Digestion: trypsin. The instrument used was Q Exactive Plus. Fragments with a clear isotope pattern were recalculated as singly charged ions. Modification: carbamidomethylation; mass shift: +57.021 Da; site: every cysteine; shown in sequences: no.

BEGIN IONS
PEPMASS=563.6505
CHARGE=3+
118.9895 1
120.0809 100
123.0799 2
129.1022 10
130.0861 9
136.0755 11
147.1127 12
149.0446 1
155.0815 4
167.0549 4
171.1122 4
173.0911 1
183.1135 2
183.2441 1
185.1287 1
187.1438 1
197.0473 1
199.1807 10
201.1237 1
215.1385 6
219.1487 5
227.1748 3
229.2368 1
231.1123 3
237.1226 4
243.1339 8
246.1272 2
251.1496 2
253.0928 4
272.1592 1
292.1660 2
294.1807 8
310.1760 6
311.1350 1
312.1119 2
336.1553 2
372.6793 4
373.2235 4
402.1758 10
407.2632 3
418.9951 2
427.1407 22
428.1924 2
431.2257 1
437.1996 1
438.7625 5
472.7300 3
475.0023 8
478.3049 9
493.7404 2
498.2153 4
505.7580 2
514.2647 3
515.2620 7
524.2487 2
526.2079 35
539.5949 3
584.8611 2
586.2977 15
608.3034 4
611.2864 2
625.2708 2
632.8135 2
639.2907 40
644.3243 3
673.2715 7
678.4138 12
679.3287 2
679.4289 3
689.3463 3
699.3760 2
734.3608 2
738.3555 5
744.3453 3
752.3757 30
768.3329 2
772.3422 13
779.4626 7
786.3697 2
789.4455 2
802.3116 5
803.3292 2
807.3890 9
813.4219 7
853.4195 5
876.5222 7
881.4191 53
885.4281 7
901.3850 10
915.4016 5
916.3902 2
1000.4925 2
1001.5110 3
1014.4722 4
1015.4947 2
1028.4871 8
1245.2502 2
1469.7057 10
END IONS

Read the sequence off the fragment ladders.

For the precursor at m/z 563.6505 in charge state 3+, the neutral mass is 1687.930 Da.

y ions read from the C-terminal end; the starting point is water plus a proton (19.018):
y1 147.1127: +128.0949 = K
y2 294.1807: +147.0680 = F
y3 407.2632: +113.0825 = L/I
y4 478.3049: +71.0417 = A
y6 678.4138: +200.1089 = a gap (could be L/I + S, or T + V, in either order)
y7 779.4626: +101.0488 = T
y8 876.5222: +97.0596 = P
Going from the last y ion to the whole peptide (MH+): 812.41 = a gap that this step does not resolve

b ladder, read from the N-terminal end, beginning with a proton (1.007):
b ion 402.1758: +401.1685 = a gap that this step does not resolve
b ion 515.2620: +113.0862 = L/I
b ion 586.2977: +71.0357 = A
b ion 699.3760: +113.0783 = L/I
b ion 813.4219: +114.0459 = N

From these steps alone: <gap 401.1685>LALNPT<gap 200.1089>ALFK. Leu and Ile weigh the same, so both are written L.

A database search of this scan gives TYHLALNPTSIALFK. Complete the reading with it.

TYH accounts for the 401.1685 gap (calc. 401.170).
SI accounts for the 200.1089 gap (calc. 200.116).
Its calculated mass is 1687.930 Da, and the precursor gives 1687.930.

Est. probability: 99%
Peak labels: 147.11 -> y1 +K, 294.18 -> y2 +F, 407.26 -> y3 +L, 478.30 -> y4 +A, 678.41 -> y6 +SI, 779.46 -> y7 +T, 876.52 -> y8 +P, 438.76 -> y8²⁺, 402.18 -> b3 +TYH, 515.26 -> b4 +L, 586.30 -> b5 +A, 699.38 -> b6 +L, 813.42 -> b7 +N, 129.10 -> y1-H2O, 130.09 -> y1-NH3, 237.12 -> a2, 272.16 -> internal-SIA, 120.08 -> F immonium, 136.08 -> Y immonium